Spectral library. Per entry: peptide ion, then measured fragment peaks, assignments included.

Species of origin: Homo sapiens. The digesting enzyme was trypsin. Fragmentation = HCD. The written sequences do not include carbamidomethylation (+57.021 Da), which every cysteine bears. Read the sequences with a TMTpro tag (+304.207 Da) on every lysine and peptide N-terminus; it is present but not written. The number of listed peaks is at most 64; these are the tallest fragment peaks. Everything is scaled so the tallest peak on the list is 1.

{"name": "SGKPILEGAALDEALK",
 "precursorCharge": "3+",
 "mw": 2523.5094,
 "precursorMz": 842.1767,
 "peaks": {"110.071": 0.24, "136.075": 0.17, "230.171": 0.40, "232.178": 0.09, "233.181": 0.17, "305.215": [0.32, "cleaved tag"], "388.289": 0.18, "392.247": [0.13, "b(1)"], "422.738": 0.11, "427.292": 0.08, "441.290": [0.35, "b(3)^2+"], "451.321": [1.00, "y(1)"], "532.360": 0.23, "546.358": [0.39, "b(5)^2+"], "564.405": [0.47, "y(2)"], "602.899": [0.29, "b(6)^2+"], "635.442": [0.42, "y(3)"], "667.421": [0.34, "b(7)^2+"], "667.922": [0.38, "b(7)^2+ iso1"], "695.932": [0.28, "b(8)^2+"], "696.433": [0.39, "b(8)^2+ iso1"], "707.408": 0.21, "717.451": 0.15, "717.955": 0.18, "720.438": 0.11, "721.436": 0.13, "724.445": 0.10, "725.448": 0.12, "731.449": [0.48, "b(9)^2+"], "731.951": [0.63, "b(9)^2+ iso1"], "746.474": [0.10, "y(4)-H2O"], "750.470": 0.27, "764.484": [0.40, "y(4)"], "766.968": [0.42, "b(10)^2+"], "767.470": [0.61, "b(10)^2+ iso1"], "774.470": 0.10, "823.511": [0.11, "b(11)^2+"], "824.012": [0.18, "b(11)^2+ iso1"], "836.396": 0.15, "853.579": [0.09, "a(3)"], "879.510": [0.42, "y(5)"], "881.515": 0.43, "882.578": 0.14, "945.545": [0.12, "b(13)^2+"], "946.047": 0.27, "981.064": [0.10, "b(14)^2+"], "981.565": [0.20, "b(14)^2+ iso1"], "992.594": [0.26, "y(6)"], "999.456": 0.10, "1063.622": 0.17, "1091.709": [0.09, "b(5)"], "1111.158": 0.09, "1173.695": 0.10, "1182.201": 0.11, "1182.697": 0.27, "1191.690": [0.19, "y(9)"], "1192.692": [0.21, "y(9) iso1"], "1320.728": [0.09, "y(10)"], "1321.733": [0.11, "y(10) iso1"], "1434.818": 0.10, "1605.921": 0.08, "1643.949": [0.11, "y(13)"], "1644.954": 0.24, "2203.248": 0.09}}
ID confidence: confident, 99%

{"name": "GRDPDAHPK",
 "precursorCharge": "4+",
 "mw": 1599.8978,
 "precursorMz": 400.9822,
 "peaks": {"110.071": [1.00, "imm(H)"], "137.055": 0.08, "161.400": 0.07, "172.911": 0.08, "175.119": 0.25, "197.102": 0.09, "209.103": [0.09, "int. AH"], "227.748": 0.13, "227.760": 0.12, "274.690": [0.22, "y(2)^2+"], "286.544": 0.09, "305.216": [0.19, "cleaved tag"], "306.223": 0.08, "307.118": 0.09, "311.268": 0.09, "317.187": [0.14, "b(3)^2+"], "323.226": 0.09, "417.690": 0.09, "423.225": [0.30, "b(5)^2+"], "451.320": [0.48, "y(1)"], "458.745": [0.12, "b(6)^2+"], "513.276": 0.14, "527.273": [0.15, "b(7)^2+"], "548.373": [0.25, "y(2)"], "576.285": 0.10, "845.437": [0.12, "b(5)"], "961.383": 0.09, "1445.368": 0.09}}
ID confidence: confident, 98%

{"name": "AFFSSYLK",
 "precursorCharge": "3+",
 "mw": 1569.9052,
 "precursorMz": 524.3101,
 "peaks": {"119.049": 0.04, "120.081": [0.62, "imm(F)"], "136.075": [1.00, "imm(Y)"], "157.061": 0.02, "188.070": 0.02, "217.097": 0.03, "223.108": [0.08, "int. SY-CO"], "227.752": 0.01, "230.171": 0.04, "232.178": 0.01, "233.181": 0.02, "249.160": 0.05, "251.102": [0.01, "int. SY"], "274.118": 0.02, "282.708": [0.01, "y(2)^2+"], "286.119": 0.01, "305.215": [0.05, "cleaved tag"], "348.258": [0.04, "a(1)"], "370.210": 0.03, "376.253": [0.26, "b(1)"], "388.289": 0.02, "450.319": 0.02, "451.321": [0.65, "y(1)"], "495.327": [0.06, "a(2)"], "522.318": 0.02, "563.404": 0.01, "564.405": [0.38, "y(2)"], "642.394": [0.06, "a(3)"], "670.389": [0.19, "b(3)"], "727.469": [0.06, "y(3)"], "729.425": [0.02, "a(4)"], "739.410": [0.15, "b(4)-H2O"], "757.421": [0.12, "b(4)"], "798.447": 0.01, "808.433": 0.05, "814.512": 0.02, "816.457": [0.05, "a(5)"], "826.443": [0.27, "b(5)-H2O"], "844.454": [0.15, "b(5)"], "901.533": [0.01, "y(5)"], "961.512": 0.01, "979.523": [0.03, "a(6)"], "989.506": [0.02, "b(6)-H2O"], "1007.517": [0.02, "b(6)"]}}
ID confidence: confident, 99%

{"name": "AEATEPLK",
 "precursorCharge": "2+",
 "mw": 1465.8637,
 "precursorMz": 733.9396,
 "peaks": {"145.195": 0.01, "179.171": 0.02, "230.172": 0.14, "232.179": 0.05, "233.181": 0.09, "291.183": 0.02, "305.215": [0.13, "cleaved tag"], "348.258": [0.08, "a(1)"], "357.249": 0.02, "376.253": [0.21, "b(1)"], "388.289": 0.04, "432.293": 0.02, "434.258": 0.03, "451.321": [0.39, "y(1)"], "477.300": [0.05, "a(2)"], "499.324": 0.03, "500.320": 0.04, "501.320": 0.06, "503.332": 0.02, "504.330": 0.03, "505.295": [0.27, "b(2)"], "506.339": 0.04, "533.326": 0.02, "548.336": [0.04, "a(3)"], "564.405": [0.05, "y(2)"], "576.332": [0.23, "b(3)"], "620.322": 0.02, "633.347": 0.04, "649.385": [0.03, "a(4)"], "659.370": [0.05, "b(4)-H2O"], "661.397": 0.02, "661.457": [1.00, "y(3)"], "677.380": [0.24, "b(4)"], "691.373": 0.02, "724.935": [0.04, "precursor-H2O^2+"], "762.396": 0.04, "772.490": [0.08, "y(4)-H2O"], "778.427": [0.13, "a(5)"], "788.411": [0.12, "b(5)-H2O"], "790.500": [0.11, "y(4)"], "806.422": [0.65, "b(5)"], "891.547": [0.11, "y(5)"], "903.475": [0.08, "b(6)"], "962.584": [0.10, "y(6)"], "988.563": [0.04, "a(7)"], "1002.524": 0.01, "1016.559": [0.11, "b(7)"], "1034.570": 0.03, "1073.615": [0.02, "y(7)-H2O"], "1091.629": [0.09, "y(7)"], "1162.664": 0.07, "1234.698": 0.03, "1237.708": 0.04, "1287.727": 0.03, "1288.718": 0.04, "1291.730": 0.02, "1293.740": 0.03, "1294.733": 0.03, "1304.744": 0.11, "1305.737": 0.30, "1306.733": 0.37, "1309.743": 0.16, "1310.747": 0.18, "1311.750": 0.21}}
ID confidence: confident, 99%

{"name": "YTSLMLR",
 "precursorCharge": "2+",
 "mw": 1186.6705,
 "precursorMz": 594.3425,
 "peaks": {"112.087": [0.06, "imm(R-NH3)"], "114.062": 0.04, "114.173": 0.04, "114.284": 0.02, "115.086": 0.03, "116.071": 0.04, "136.075": [0.02, "imm(Y)"], "156.113": 0.05, "157.108": [0.03, "y(1)-H2O"], "158.092": [0.10, "y(1)-NH3"], "175.119": [0.58, "y(1)"], "217.137": 0.06, "230.172": 0.03, "233.180": 0.02, "245.131": 0.05, "271.176": [0.11, "y(2)-NH3"], "284.160": [0.05, "int. TSL-H2O"], "288.203": [0.05, "y(2)"], "302.171": [0.04, "int. TSL"], "305.216": [0.03, "cleaved tag"], "310.672": 0.02, "332.163": [0.03, "int. SLM"], "334.140": 0.02, "402.217": [0.07, "y(3)-NH3"], "419.243": [0.04, "y(3)"], "433.212": [0.03, "int. TSLM"], "440.284": [0.04, "a(1)"], "468.279": [0.08, "b(1)"], "532.327": [0.05, "y(4)"], "569.327": [0.04, "b(2)"], "619.358": [0.06, "y(5)"], "638.348": [0.10, "b(3)-H2O"], "656.359": [0.23, "b(3)"], "720.405": [0.09, "y(6)"], "741.447": [0.07, "a(4)"], "751.431": [0.06, "b(4)-H2O"], "769.442": [0.29, "b(4)"], "790.424": 0.02, "872.494": 0.02, "883.471": 0.04, "900.482": [0.15, "b(5)"], "938.482": 0.02, "955.503": 0.05, "958.514": 0.05, "966.503": 0.02, "982.516": 0.04, "983.513": 0.04, "988.527": 0.02, "997.529": 0.02, "1008.521": 0.06, "1009.517": 0.16, "1013.529": 0.06, "1015.534": 0.07, "1025.542": 0.29, "1026.540": 0.81, "1027.539": 1.00, "1030.550": 0.33, "1031.553": 0.35, "1032.556": 0.39, "1053.538": 0.02, "1054.536": 0.04, "1055.533": 0.05, "1056.538": 0.05, "1061.553": 0.03}}
ID confidence: confident, 99%